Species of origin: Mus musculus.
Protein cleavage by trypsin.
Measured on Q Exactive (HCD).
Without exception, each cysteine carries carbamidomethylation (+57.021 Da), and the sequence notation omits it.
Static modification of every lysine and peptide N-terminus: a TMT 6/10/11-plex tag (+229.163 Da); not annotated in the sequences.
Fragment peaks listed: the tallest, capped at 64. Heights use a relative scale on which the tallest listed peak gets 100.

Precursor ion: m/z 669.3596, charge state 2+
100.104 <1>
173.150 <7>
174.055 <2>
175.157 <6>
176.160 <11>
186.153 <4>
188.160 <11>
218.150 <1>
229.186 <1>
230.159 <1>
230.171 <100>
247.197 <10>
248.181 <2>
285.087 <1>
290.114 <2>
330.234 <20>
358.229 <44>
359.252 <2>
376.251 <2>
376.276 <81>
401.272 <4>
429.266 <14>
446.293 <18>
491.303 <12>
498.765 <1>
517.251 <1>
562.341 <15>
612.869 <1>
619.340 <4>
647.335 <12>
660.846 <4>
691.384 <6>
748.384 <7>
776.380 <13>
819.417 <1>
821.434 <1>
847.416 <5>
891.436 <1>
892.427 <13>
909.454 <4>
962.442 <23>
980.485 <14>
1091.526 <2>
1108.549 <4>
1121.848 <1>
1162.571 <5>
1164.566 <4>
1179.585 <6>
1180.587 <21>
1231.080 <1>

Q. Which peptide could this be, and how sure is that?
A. QAW(diox)EADK
Posterior probability: 0.90

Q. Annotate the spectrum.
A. 376.28 y1, 491.30 y2, 562.34 y3, 691.38 y4, 909.45 y5, 980.49 y6, 358.23 b1, 429.27 b2, 647.34 b3, 776.38 b4, 847.42 b5, 962.44 b6, 359.25 y1-NH3, 891.44 y5-H2O, 892.43 y5-NH3, 330.23 a1, 401.27 a2, 619.34 a3, 748.38 a4, 819.42 a5, 660.85 precursor-NH3^2, 290.11 int AW(diox), 230.17 whole tag

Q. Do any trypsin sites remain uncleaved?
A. No missed sites.

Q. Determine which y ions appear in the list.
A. y1, y2, y3, y4, y5 and y6.